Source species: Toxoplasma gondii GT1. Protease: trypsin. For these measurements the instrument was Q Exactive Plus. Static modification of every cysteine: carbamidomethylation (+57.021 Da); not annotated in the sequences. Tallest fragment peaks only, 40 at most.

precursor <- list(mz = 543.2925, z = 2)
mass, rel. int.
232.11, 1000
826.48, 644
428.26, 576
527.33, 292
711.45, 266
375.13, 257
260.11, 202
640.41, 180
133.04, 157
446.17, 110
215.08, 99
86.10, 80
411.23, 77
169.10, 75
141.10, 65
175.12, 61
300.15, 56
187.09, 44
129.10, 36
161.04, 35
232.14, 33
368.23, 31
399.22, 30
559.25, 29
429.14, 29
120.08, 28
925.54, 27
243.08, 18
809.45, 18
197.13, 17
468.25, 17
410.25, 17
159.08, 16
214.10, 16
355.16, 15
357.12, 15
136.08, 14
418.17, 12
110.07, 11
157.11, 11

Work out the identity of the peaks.
* 175.12 = y1 +R
* 232.14 = y2 +G
* 428.26 = y4 +PV
* 527.33 = y5 +V
* 640.41 = y6 +L
* 711.45 = y7 +A
* 826.48 = y8 +D
* 925.54 = y9 +V
* 260.11 = b2 +CV
* 375.13 = b3 +D
* 446.17 = b4 +A
* 559.25 = b5 +L
* 157.11 = y1-H2O
* 410.25 = y4-H2O
* 411.23 = y4-NH3
* 809.45 = y8-NH3
* 357.12 = b3-H2O
* 133.04 = a1
* 232.11 = a2
* 418.17 = a4
* 197.13 = internal VP
* 300.15 = internal DAL
* 399.22 = internal VDAL
* 86.10 = imm(L/I)

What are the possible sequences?
CVDALVPVGR - 99%

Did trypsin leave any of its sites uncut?
There are none.

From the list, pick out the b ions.
b2, b3, b4 and b5.